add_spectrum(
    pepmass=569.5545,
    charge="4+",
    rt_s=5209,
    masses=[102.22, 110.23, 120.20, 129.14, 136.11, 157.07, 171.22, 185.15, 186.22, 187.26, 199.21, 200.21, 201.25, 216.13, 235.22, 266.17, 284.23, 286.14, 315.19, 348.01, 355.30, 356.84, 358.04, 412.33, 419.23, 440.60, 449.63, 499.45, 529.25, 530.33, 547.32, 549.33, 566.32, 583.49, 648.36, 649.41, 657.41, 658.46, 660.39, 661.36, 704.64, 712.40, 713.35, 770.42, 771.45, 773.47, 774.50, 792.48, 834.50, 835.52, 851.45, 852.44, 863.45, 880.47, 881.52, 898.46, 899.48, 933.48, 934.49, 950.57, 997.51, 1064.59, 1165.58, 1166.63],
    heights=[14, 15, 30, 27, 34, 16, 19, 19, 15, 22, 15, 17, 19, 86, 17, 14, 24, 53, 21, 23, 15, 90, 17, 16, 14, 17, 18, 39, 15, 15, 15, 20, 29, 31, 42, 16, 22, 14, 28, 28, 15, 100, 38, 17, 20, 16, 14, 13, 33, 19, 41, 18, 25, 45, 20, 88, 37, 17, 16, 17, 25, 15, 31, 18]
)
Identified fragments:
110.23,imm. H
120.20,imm. F
129.14,y1-H2O
216.13,b2
266.17,y2-H2O
284.23,y2
315.19,b3
355.30,y3
356.84,y6 2+
412.33,b4
499.45,y9 2+
549.33,b5
583.49,b11 2+
712.40,y6
713.35,y6 iso1
773.47,b15-H2O 2+
863.45,b8-NH3
880.47,b8
881.52,b8 iso1
898.46,y8
899.48,y8 iso1
997.51,y9
1165.58,b11
1166.63,b11 iso1
Sequence: TNVPHIFAIGDIVGQ[+0.9840]PM[+15.9949]LAHK
Confidence in the match: 0.90
Alternative assignments: n/a
Modified residues: deamidation on Q15 and oxidation on M17
Elemental formula: C103H163N27O29S
Intensity explained: 51%
Bond coverage: 11 of 20
Neutral mass: 2274.189 Da

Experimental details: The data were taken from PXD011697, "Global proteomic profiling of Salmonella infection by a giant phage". The sample was sourced from Salmonella phage SPN3US. The peptides result from digestion with trypsin. Data acquired on Orbitrap Fusion Lumos. MS2 resolution: low (0.5 m/z tolerance).